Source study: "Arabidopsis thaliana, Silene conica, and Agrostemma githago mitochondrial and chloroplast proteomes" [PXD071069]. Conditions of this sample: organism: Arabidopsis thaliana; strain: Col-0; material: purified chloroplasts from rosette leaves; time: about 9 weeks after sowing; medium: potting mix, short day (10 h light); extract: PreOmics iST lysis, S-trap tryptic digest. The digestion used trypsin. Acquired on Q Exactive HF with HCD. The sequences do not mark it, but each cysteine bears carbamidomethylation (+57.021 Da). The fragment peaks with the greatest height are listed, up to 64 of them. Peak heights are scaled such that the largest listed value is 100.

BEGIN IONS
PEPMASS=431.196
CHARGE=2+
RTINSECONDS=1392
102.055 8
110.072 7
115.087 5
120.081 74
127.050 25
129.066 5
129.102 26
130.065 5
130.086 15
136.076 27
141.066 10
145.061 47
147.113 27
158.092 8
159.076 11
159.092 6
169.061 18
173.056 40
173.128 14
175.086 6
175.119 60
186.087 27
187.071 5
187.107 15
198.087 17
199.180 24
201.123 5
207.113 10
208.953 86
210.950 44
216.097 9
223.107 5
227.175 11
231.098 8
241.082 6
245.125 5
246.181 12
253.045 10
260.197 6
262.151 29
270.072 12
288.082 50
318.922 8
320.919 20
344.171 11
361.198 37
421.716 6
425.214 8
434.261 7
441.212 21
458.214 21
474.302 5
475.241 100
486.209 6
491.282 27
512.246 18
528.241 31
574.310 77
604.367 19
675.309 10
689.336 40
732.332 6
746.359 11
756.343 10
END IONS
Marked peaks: [(175.119, "y1 +R"), (361.198, "y2 +W"), (475.241, "y3 +N"), (574.310, "y4 +V"), (689.336, "y5 +D"), (746.359, "y6 +G"), (173.056, "b2 +DG"), (288.082, "b3 +D"), (158.092, "y1-NH3"), (344.171, "y2-NH3"), (458.214, "y3-NH3"), (270.072, "b3-H2O"), (145.061, "a2"), (159.092, "W immonium")]
Suggested sequence: DGDVNWR (prob. 99%)
Molecular formula: C36H52N12O13
Theoretical neutral mass: 860.3777 Da
Explained intensity: 39%
Bond coverage: 6 of 6
Stretches of unproven order: none